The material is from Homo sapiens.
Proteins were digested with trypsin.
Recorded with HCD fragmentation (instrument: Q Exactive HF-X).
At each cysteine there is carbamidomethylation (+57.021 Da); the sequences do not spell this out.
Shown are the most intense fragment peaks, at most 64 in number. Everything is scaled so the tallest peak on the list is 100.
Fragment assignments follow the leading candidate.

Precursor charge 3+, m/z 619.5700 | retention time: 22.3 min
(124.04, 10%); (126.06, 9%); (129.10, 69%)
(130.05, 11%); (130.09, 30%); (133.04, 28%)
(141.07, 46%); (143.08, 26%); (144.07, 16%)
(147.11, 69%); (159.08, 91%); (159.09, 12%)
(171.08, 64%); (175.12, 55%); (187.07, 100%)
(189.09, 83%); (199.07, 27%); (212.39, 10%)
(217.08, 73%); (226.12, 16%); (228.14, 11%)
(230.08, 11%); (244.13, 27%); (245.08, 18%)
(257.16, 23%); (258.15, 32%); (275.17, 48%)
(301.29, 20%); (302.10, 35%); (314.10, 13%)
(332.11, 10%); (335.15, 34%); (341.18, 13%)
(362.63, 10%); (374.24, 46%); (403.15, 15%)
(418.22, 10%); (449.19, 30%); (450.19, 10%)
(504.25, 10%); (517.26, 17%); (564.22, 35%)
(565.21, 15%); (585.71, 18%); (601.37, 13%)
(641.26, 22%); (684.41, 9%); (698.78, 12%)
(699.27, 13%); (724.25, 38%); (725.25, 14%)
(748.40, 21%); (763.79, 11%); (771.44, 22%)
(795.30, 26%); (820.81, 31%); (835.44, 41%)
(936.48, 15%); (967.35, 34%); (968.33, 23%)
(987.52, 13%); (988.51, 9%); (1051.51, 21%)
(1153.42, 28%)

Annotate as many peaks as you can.
y1 +R	175.12
y2 +C	335.15
y3 +N	449.19
y4 +D	564.22
y5 +C	724.25
y5²⁺	362.63
y6 +A	795.30
y8 +GD	967.35
y9 +W	1153.42
y10²⁺ +K	641.26
y11²⁺ +D	698.78
y13²⁺ +DE	820.81
b2 +N[+0.9840]T	217.08
b3 +D	332.11
b2-H2O	199.07
b3-H2O	314.10
a2	189.09
imm C(cam)	133.04
imm W	159.09

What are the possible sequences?
N[+0.9840]TDEDKWGDACDNCR (prob. 98%)

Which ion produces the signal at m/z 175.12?
m/z 175.12 is labelled y1, which refers to the last residue (R), charge 1+.

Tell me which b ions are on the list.
b2 and b3.